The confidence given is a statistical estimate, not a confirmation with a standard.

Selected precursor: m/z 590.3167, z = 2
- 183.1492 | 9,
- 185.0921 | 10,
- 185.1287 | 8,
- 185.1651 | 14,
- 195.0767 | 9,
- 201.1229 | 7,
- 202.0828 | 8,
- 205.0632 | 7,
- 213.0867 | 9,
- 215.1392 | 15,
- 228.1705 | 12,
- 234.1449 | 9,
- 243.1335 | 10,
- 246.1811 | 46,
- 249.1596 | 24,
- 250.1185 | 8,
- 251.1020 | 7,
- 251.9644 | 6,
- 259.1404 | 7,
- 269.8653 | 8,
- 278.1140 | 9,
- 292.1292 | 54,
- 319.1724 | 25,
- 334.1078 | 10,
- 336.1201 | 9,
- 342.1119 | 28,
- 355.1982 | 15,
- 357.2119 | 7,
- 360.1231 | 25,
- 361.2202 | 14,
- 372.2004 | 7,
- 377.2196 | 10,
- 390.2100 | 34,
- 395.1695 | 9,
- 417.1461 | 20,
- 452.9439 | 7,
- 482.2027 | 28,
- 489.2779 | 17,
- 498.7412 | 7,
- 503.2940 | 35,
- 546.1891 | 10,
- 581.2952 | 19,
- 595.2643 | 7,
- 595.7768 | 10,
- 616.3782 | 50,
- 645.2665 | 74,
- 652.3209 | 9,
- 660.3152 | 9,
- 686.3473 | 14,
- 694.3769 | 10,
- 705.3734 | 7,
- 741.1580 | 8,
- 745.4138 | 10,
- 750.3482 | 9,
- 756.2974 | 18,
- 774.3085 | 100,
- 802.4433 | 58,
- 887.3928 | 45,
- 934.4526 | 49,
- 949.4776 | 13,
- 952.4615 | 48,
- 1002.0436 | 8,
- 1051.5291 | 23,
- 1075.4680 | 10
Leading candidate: KVEELGYDVK
Estimated confidence: very high
Mods: none; Elemental formula: C53H86N12O18; Calculated monoisotopic mass: 1178.6183 Da; Share of listed intensity explained: 17%; Cleavages seen: 6 of 9; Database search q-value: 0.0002; From protein: Adenylosuccinate synthetase (purA, Q8KAK6); Protein positions: 95-104; Species: Chlorobaculum tepidum; Measured neutral mass: 1178.619 Da
What each peak is: 228.17 = b2, 246.18 = y2, 357.21 = b3, 581.30 = y5, 694.38 = y6, 934.45 = b8, 952.46 = y8, 1051.53 = y9

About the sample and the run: The sample was prepared from Chlorobaculum tepidum TLS. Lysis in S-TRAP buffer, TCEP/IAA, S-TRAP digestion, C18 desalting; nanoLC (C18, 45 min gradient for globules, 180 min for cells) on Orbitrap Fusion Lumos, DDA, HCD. Sample conditions: material: extracellular sulfur globules; time: 20 hours post incubation. Digested with trypsin. Fragmentation | HCD.